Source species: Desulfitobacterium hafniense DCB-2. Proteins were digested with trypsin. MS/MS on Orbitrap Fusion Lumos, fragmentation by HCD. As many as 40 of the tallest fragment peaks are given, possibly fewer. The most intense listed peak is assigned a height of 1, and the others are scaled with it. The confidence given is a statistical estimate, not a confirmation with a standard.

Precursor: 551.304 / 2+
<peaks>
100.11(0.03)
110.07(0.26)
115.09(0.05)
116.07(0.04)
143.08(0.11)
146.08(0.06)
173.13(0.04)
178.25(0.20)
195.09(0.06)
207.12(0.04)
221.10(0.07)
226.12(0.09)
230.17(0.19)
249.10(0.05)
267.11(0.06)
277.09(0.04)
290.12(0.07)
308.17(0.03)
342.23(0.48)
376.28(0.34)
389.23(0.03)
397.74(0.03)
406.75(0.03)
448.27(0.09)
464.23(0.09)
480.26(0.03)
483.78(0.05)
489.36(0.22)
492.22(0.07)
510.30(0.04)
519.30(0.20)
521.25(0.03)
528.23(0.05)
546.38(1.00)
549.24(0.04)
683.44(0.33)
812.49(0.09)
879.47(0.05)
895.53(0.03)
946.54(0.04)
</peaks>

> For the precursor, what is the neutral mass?
Multiplying (m/z − 1.00728) by 2 gives a neutral mass of 1100.593 Da.

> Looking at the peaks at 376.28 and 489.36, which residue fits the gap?
The observed gap, 113.08, agrees with the residue mass of leucine or isoleucine (L/I), 113.08.

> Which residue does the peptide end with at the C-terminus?
K, that is, lysine.

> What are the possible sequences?
AAM(+15.99)EHGLK(+229.16) (99%)

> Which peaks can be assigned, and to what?
376.28 y1, 489.36 y2, 546.38 y3, 683.44 y4, 342.23 y4++, 812.49 y5, 406.75 y5++, 480.26 y6++, 143.08 b2, 290.12 b3, 397.74 y5-H2O++, 895.53 y6-CH4SO, 448.27 y6-CH4SO++, 226.12 b3-CH4SO, 492.22 b5-CH4SO, 549.24 b6-CH4SO, 115.09 a2, 519.30 prec-CH4SO++, 195.09 internal HG, 249.10 internal EH-H2O, 267.11 internal EH, 277.09 internal M(+15.99)E, 308.17 internal HGL, 110.07 Imm-H, 230.17 tag ion

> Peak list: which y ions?
y1, y2, y3, y4, y5 and y6.

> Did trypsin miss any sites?
None present.

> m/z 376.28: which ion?
The m/z 376.28 peak is y1, meaning the last residue (K), charge 1+.

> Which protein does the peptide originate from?
Small ribosomal subunit protein uS11 (rpsK, B8G1Z2), residues 73 to 80.